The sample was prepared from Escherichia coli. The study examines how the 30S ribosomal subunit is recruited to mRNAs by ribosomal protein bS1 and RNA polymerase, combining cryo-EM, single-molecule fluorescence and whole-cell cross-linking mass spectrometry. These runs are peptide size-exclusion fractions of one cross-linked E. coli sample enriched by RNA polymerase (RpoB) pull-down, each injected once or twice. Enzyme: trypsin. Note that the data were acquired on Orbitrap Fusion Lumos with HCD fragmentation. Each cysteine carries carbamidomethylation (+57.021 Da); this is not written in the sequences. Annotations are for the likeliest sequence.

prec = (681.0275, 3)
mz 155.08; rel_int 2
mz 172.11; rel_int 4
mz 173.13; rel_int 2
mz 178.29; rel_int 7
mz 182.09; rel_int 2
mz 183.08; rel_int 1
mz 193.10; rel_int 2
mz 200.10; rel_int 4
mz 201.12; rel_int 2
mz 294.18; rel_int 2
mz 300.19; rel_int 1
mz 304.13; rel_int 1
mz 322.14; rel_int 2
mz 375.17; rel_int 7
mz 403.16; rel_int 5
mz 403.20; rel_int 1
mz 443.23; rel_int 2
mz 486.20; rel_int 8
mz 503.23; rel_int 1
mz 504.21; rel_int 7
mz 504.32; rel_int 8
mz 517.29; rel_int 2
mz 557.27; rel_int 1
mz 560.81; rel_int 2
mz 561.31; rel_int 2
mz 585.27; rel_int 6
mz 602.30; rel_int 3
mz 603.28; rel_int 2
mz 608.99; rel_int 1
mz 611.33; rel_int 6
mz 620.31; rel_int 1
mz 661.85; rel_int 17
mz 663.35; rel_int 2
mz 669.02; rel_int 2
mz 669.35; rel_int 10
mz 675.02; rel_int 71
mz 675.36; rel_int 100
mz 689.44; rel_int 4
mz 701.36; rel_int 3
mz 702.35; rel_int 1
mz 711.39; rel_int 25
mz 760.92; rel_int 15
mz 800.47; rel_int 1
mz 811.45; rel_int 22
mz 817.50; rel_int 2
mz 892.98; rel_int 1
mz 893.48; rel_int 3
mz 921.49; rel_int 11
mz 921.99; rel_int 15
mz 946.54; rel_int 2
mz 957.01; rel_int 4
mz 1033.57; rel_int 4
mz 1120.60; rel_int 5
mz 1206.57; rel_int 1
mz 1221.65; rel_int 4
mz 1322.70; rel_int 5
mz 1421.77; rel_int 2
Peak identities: 172.11 a2 | 173.13 int(TV-CO) | 182.09 b2-H2O | 183.08 b2-NH3 | 200.10 b2 | 201.12 int(TV) | 294.18 y2 | 300.19 int(TVV) | 304.13 int(GYT-H2O) | 322.14 int(GYT) | 403.16 b4-NH3 | 443.23 int(EQGK) | 503.23 b5-H2O | 504.21 b5-NH3 | 504.32 y4 | 517.29 y9++ | 560.81 y10++ | 561.31 y10++ M+1 | 602.30 b6-H2O | 603.28 b6-NH3 | 611.33 y11++ | 620.31 b6 | 661.85 y12++ | 675.02 precursor-H2O+++ | 675.36 precursor-NH3+++ | 689.44 y6 | 701.36 b7-H2O | 702.35 b7-NH3 | 711.39 y13++ | 760.92 y14++ | 800.47 y7-NH3 | 811.45 y15++ | 817.50 y7 | 892.98 y16++ | 921.49 y17++ | 921.99 y17++ M+1 | 946.54 y8 | 957.01 y18++ | 1033.57 y9 | 1120.60 y10 | 1206.57 b12-H2O | 1221.65 y11 | 1322.70 y12 | 1421.77 y13
Putative IDs: {"QAGYTVVTTSSEQGKPLFK": "confident"}
Chemical formula: C91H145N23O30
Theoretical neutral mass: 2040.0528 Da
Mass error: +3.9 ppm
Intensity explained: 88%
Bonds covered: 15 of 18
Neutral mass: 2040.061 Da
Stretches of unproven order: G14-K15, P16-L17, F18-K19